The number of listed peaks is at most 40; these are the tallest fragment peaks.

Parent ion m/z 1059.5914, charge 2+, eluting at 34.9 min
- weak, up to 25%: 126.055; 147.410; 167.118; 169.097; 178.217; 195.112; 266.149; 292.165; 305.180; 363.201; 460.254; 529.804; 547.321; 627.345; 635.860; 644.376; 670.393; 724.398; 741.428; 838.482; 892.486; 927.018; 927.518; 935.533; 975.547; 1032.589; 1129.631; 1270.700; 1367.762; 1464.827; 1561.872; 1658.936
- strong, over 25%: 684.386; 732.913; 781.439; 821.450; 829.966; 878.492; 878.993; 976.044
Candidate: APPPPPPPPPPLAAPPPPGASAK
Reliability: 0.99
Calculated mass: 2117.1673 Da
Mass error: +0.4 ppm
Explained intensity: 90%
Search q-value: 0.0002
Interpreted peaks:
  167.12 PP-CO internal
  169.10 b2
  195.11 PP internal
  266.15 b3
  292.17 PPP internal
  305.18 y3
  363.20 b4
  460.25 b5
  529.80 y12-H2O^2+
  547.32 PPPLAA internal
  627.35 y7
  635.86 y14^2+
  684.39 y15^2+
  724.40 y8
  732.91 y16^2+
  781.44 y17^2+
  821.45 y9
  829.97 y18^2+
  878.49 y19^2+
  878.99 y19^2+ isotope
  892.49 y10
  927.02 y20^2+
  927.52 y20^2+ isotope
  975.55 y21^2+
  976.04 y21^2+ isotope
  1367.76 y15
  1464.83 y16
  1561.87 y17
  1658.94 y18

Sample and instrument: Sample conditions: run type: standard; material: synthetic tryptic peptide pool. Spectra from Orbitrap Fusion ETD, fragmentation method HCD. No biological sample was used; the peptides were synthesised.